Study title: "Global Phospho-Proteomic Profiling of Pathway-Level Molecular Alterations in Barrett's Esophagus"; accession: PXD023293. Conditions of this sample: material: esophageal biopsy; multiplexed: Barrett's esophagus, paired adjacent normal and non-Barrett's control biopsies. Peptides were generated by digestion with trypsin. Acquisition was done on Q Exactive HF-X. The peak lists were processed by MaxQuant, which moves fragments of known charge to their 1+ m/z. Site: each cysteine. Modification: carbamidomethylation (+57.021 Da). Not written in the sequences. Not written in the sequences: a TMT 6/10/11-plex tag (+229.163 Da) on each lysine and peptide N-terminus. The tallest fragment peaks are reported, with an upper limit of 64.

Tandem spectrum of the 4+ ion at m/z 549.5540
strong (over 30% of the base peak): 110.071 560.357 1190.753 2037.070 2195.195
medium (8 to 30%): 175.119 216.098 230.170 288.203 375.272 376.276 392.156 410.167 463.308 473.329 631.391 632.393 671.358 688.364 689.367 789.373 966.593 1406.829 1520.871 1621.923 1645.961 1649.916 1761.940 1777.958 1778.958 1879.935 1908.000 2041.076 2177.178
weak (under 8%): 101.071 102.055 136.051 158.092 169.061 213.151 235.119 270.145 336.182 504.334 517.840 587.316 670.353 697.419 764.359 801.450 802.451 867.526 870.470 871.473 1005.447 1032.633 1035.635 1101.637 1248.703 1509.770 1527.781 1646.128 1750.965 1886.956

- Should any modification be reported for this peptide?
  No modification to report.

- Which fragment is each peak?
  imm. E: 102.055
y1-NH3: 158.092
y1: 175.119
cleaved tag: 230.170
y2: 288.203
int KDTD: 689.367
y6: 789.373
y8: 1005.447
b4: 1190.753
b6: 1406.829
b7: 1520.871
a8: 1621.923
b8: 1649.916
a9: 1750.965
b9-NH3: 1761.940
b9: 1778.958
b10: 1908.000
precursor: 2195.195

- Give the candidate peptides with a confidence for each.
  KMKDTDNEEEIR, probability 0.99

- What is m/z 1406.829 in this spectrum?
  The ion at m/z 1406.829 is b6, corresponding to the first 6 residues (KMKDTD), charge 1+.

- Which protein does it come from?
  Calmodulin-like protein 3 (CALML3, P27482), residues 76 to 87.